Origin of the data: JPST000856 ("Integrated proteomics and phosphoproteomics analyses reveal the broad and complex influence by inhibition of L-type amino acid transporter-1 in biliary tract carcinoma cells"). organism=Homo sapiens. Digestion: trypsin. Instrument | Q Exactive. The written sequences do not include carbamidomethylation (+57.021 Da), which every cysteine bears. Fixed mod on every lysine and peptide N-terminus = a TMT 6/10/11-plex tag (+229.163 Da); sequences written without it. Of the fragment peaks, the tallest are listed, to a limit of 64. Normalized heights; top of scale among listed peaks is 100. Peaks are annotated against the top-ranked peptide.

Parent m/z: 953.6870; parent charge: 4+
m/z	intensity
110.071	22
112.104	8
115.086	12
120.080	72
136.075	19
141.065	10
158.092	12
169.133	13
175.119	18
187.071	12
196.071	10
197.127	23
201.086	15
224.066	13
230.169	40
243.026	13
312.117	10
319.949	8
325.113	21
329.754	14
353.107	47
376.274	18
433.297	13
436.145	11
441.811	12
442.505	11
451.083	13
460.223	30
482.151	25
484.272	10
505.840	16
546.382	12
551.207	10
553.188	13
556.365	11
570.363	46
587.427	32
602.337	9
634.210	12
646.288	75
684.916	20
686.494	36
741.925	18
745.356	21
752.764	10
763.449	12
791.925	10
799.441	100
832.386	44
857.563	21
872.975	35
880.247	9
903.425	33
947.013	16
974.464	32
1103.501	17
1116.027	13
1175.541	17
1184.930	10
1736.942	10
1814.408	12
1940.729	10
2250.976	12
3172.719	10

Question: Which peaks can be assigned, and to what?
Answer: 120.080: imm F; 158.092: y1-NH3; 169.133: int(VP-CO); 175.119: y1; 187.071: int(GE); 197.127: int(VP); 201.086: int(EA); 230.169: whole tag; 433.297: b4-NH3(2+); 441.811: b4(2+); 460.223: y6; 505.840: b5(2+); 570.363: b6(2+); 587.427: b1; 646.288: y8; 686.494: b2; 741.925: b9(2+); 745.356: y9; 799.441: b10(2+); 832.386: y10; 872.975: b11(2+); 903.425: y11; 974.464: y12; 1103.501: y13

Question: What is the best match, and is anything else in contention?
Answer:
- KVPVQEIDDDFFPS[Phospho]S[Phospho]GEEAEAASVGEGGGGGR (prob. 0.99)

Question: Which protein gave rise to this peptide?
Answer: DNA excision repair protein ERCC-6 (ERCC6, Q03468), residues 416 to 447.

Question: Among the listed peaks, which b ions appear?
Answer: b1, b2, b4, b5, b6, b9, b10 and b11.

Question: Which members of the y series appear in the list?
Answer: y1, y6, y8, y9, y10, y11, y12 and y13.